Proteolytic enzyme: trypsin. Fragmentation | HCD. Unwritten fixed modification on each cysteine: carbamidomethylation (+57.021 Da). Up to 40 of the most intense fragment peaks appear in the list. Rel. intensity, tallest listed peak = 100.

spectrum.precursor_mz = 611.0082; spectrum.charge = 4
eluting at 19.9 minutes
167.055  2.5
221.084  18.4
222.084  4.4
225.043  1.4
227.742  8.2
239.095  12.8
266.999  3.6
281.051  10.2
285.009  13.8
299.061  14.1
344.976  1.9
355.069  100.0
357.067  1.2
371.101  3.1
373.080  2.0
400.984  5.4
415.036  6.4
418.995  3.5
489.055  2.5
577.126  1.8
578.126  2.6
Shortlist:
1. QQGSDYTSTSEEEYGSHHSSPK: 0.60
Precursor neutral mass: 2440.004 Da
Peak labels: -